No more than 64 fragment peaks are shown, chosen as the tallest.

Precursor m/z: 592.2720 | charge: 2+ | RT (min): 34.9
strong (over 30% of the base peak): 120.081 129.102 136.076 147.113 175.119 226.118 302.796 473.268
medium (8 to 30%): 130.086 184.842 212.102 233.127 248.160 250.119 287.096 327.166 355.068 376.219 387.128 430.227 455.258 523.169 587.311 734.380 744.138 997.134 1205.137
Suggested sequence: GDNYFNPQTK (confident, 99%)
PTMs: none
Error: -0.9 ppm
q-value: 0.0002
Residues whose order the peaks leave open: G1-N3
Identified fragments: 120.081 (imm. F); 129.102 (y1-H2O); 130.086 (y1-NH3); 136.076 (imm. Y); 147.113 (y1); 212.102 (int. NP); 226.118 (int. PQ); 248.160 (y2); 287.096 (b3); 327.166 (int. PQT); 376.219 (y3); 455.258 (y4-H2O); 473.268 (y4); 587.311 (y5); 734.380 (y6)

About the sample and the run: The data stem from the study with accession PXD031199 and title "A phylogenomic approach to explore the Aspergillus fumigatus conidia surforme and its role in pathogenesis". Experimental condition: material: conidial surface peptides (trypsin shaving); medium: potato dextrose agar. Enzyme: trypsin. The measurements were made on Q Exactive HF.